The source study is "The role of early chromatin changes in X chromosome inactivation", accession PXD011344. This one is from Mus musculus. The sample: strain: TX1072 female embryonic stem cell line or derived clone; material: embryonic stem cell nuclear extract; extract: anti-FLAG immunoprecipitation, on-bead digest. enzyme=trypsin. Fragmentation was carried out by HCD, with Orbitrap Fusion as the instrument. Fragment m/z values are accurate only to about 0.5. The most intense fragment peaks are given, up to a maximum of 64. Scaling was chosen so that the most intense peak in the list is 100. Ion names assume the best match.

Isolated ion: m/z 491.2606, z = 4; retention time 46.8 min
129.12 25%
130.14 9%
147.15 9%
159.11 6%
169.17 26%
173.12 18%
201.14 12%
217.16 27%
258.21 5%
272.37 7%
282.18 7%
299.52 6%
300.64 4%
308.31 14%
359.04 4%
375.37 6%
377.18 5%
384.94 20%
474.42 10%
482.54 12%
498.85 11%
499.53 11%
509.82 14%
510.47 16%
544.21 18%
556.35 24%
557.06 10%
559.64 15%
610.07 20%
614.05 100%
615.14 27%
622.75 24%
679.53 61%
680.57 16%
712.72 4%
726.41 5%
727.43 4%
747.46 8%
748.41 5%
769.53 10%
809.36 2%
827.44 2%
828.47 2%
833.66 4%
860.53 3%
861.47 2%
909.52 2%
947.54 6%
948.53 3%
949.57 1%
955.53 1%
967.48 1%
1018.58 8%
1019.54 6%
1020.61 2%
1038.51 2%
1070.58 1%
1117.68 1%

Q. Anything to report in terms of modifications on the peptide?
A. No.

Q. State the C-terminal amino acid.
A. Residue: lysine (K).

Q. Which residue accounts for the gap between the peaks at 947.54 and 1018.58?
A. The gap amounts to 71.04; the matching residue is alanine (A) at residue mass 71.04.

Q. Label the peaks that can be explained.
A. 147.15 y(1) +K | 377.18 y(3) +TE | 747.46 y(6) +KEI | 860.53 y(7) +I | 947.54 y(8) +S | 474.42 y(8)^2+ | 1018.58 y(9) +A | 509.82 y(9)^2+ | 1117.68 y(10) +V | 559.64 y(10)^2+ | 610.07 y(11)^2+ +T | 282.18 b(3) +SGH | 544.21 b(5) +FD | 129.12 y(1)-H2O | 258.21 y(2)-H2O | 726.41 b(7)-H2O | 827.44 b(8)-H2O | 499.53 b(10)-H2O^2+ | 748.41 y(6) iso1 | 861.47 y(7) iso1 | 948.53 y(8) iso1 | 1019.54 y(9) iso1

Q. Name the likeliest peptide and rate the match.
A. SGHFDVTTVASIKEITEK
Posterior probability: 0.99

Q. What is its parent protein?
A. Disks large homolog 5 (Dlg5, E9Q9R9), residues 1797 to 1814.

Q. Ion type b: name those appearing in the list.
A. b3 and b5.

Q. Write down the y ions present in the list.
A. y1, y3, y6, y7, y8, y9, y10 and y11.

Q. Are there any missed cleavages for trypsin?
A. Uncut after K13; total 1.